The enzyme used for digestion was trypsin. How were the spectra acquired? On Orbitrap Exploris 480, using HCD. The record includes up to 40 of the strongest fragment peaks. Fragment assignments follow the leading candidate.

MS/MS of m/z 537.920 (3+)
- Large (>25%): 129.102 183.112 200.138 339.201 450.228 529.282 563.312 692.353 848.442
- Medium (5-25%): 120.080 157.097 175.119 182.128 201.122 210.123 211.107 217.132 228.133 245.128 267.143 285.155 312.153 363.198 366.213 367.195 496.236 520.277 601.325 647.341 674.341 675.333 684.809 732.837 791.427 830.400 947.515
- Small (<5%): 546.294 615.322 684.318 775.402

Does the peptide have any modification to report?
None to report.

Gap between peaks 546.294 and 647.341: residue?
The distance between the peaks is 101.047, which fits the residue mass of threonine (T), 101.048.

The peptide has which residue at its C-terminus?
Arginine, written R.

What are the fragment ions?
175.119 -> y1+ | 546.294 -> y5+ | 647.341 -> y6+ | 775.402 -> y7+ | 684.318 -> y11++ | 732.837 -> y12++ | 245.128 -> b2+ | 529.282 -> y5-NH3+ | 217.132 -> a2+ | 120.080 -> F immonium

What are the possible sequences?
  FPYYEHQTATAQR, fairly confident, 90%